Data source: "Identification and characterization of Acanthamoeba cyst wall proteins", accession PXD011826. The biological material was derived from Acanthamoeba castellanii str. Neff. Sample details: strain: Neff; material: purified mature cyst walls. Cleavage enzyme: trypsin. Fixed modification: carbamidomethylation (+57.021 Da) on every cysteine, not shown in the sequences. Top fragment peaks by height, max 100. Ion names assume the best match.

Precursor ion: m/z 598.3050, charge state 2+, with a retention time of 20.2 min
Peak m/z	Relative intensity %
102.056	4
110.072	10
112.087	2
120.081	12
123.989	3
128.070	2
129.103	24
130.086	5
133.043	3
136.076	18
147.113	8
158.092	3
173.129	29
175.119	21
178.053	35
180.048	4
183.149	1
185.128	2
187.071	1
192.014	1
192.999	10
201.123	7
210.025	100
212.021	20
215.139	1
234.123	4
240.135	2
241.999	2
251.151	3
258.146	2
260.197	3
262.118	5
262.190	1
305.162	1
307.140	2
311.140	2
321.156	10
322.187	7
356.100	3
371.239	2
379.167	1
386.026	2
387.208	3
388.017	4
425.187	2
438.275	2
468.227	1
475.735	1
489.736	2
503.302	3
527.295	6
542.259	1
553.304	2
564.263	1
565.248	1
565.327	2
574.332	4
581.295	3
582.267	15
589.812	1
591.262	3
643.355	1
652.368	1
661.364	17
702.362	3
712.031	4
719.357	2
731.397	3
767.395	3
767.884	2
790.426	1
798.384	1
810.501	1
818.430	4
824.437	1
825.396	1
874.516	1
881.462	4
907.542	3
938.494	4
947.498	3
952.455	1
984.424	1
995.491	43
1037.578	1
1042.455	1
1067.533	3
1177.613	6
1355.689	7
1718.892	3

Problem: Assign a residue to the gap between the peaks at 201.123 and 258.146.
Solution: The separation is 57.023, consistent with glycine (G) at residue mass 57.021.

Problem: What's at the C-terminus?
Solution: It is arginine (R).

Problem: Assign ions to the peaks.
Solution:
y10	995.491
a2	173.129
y1	175.119
imm Y	136.076
y6	661.364
b2	201.123
y8	881.462
y5	574.332
y4	503.302
y1-NH3	158.092
y10-NH3(2+)	489.736
b3-H2O	240.135
b3	258.146
imm R-NH3	112.087
y7	824.437
y6-H2O	643.355

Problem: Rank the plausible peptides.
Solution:
1. SLGGGYSATLNR | 99%

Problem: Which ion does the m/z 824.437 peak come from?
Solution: Ion y7 is the peak at m/z 824.437: the last 7 residues (YSATLNR), charge 1+.

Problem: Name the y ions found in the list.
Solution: y1, y4, y5, y6, y7, y8 and y10.

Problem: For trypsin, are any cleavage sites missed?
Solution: None were missed.

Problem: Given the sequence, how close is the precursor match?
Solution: Error -3.2 ppm vs. calculated m/z 598.3069.